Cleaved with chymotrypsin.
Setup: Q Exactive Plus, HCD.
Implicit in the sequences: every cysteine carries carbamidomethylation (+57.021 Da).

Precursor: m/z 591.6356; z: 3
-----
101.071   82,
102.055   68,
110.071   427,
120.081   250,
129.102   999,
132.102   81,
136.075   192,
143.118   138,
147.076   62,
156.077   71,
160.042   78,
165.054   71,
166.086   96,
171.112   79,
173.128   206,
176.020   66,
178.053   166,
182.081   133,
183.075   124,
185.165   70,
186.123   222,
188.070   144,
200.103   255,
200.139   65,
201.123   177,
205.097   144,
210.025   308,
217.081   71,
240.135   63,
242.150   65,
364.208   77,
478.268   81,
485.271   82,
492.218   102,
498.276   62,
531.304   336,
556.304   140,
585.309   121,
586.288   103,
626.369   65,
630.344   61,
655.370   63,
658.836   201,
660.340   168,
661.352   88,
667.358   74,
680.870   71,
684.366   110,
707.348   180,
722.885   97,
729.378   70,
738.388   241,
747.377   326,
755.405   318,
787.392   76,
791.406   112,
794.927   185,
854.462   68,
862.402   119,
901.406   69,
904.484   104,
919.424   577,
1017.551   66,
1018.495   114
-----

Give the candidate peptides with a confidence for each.
AQAGKEVAVGDSEGRIW
Probability: 0.99
Next best: none

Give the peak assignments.
| m/z | ion |
|---|---|
| 205.10 | y1 |
| 531.30 | y4 |
| 660.34 | y5 |
| 747.38 | y6 |
| 862.40 | y7 |
| 919.42 | y8 |
| 1018.50 | y9 |
| 200.10 | b2 |
| 684.37 | b7 |
| 755.41 | b8 |
| 901.41 | y8-H2O |
| 586.29 | y11-NH3++ |
| 183.08 | b2-NH3 |
| 101.07 | Imm-Q |
| 102.06 | Imm-E |